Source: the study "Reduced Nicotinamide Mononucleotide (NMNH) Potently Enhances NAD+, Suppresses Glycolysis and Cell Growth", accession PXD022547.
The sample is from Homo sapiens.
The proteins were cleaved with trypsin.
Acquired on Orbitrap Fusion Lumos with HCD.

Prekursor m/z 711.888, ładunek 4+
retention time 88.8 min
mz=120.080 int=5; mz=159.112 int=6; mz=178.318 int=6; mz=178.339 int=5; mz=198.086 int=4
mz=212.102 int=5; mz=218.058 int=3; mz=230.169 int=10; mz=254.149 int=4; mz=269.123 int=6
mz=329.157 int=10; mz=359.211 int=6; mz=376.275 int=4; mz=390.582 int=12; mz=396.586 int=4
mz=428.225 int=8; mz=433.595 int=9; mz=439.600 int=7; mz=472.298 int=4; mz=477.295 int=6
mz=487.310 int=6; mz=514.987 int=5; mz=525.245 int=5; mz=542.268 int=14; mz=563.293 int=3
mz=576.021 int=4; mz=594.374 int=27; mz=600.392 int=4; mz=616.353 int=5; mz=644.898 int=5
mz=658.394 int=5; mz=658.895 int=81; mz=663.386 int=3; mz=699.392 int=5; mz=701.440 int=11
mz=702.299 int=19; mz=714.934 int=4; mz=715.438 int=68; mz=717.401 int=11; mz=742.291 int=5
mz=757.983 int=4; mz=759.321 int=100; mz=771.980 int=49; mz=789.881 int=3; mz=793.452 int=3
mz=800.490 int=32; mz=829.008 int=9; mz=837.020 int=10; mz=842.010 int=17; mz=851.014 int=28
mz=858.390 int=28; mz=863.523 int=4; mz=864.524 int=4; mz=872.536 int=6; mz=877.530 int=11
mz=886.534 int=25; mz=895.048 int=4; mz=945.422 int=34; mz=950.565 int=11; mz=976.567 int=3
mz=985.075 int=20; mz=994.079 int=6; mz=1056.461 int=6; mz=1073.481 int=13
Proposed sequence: (+229.16)-ELSGTIK(+229.16)EILGTAQSVGC(+57.02)NVD(-18.01)GR
Probability: 85%
Molecular formula: C115[13C]8H208N32[15N]2O40S; Monoisotopic mass: 2843.5217 Da; Share of listed intensity explained: 81%; Bonds covered: 18 of 22; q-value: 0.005; From protein: Large ribosomal subunit protein uL11 (RPL12, P30050); Position in protein: 124-146; Measured neutral mass: 2843.523 Da
Assigned peaks: 218.06 int GC(+57.02), 230.17 tag ion, 329.16 y(3), 359.21 b(1), 428.23 y(4), 472.30 b(2), 487.31 int K(+229.16)E, 525.25 y(5)-NH3, 542.27 y(5), 594.37 b(7) 2+, 600.39 int IK(+229.16)E, 616.35 b(4), 658.90 b(8) 2+, 699.39 b(5)-H2O, 701.44 int TIK(+229.16)E, 702.30 y(6), 715.44 b(9) 2+, 717.40 b(5), 742.29 y(7)-NH3, 759.32 y(7), 771.98 b(10) 2+, 800.49 b(11) 2+, 842.01 b(12)-H2O 2+, 851.01 b(12) 2+, 858.39 y(8), 877.53 b(13)-H2O 2+, 886.53 b(13) 2+, 945.42 y(9), 950.57 b(14) 2+, 985.08 b(15)-H2O 2+, 994.08 b(15) 2+, 1056.46 y(10)-NH3, 1073.48 y(10)